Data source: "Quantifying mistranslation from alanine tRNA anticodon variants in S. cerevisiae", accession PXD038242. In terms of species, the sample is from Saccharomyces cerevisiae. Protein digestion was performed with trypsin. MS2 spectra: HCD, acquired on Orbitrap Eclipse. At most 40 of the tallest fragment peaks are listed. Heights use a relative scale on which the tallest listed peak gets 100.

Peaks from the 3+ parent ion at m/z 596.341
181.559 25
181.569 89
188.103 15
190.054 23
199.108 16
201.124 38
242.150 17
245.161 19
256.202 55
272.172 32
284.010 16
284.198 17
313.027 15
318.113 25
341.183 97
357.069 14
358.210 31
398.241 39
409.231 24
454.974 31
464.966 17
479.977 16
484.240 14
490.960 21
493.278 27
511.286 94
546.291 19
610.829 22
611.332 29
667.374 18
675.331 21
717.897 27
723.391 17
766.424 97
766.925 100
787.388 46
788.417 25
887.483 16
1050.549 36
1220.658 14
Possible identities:
1. AALPTIK(+42.01)YVLEHHPR - very high, 99%
Mods: acetylation on K7
Molecular formula: C83H131N23O21
Calculated mass: 1785.9890 Da
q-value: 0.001
Source protein: Phosphoglycerate kinase (PGK1, P00560)
Residues: 42-56
Taxon: Saccharomyces cerevisiae
Measured neutral mass: 1786.001 Da
Cleavage: one end was not made by the enzyme
Order not shown by the fragments: A1-L3, P14-R15
Fragment matches:
mz,ion
272.17,y2+
409.23,y3+
511.29,y12+++
546.29,y4+
610.83,y9++
611.33,y9++ isotope
667.37,y10++
675.33,y5+
717.90,y11++
766.42,y12++
766.93,y12++ isotope
788.42,y6+
887.48,y7+
1050.55,y8+
1220.66,y9+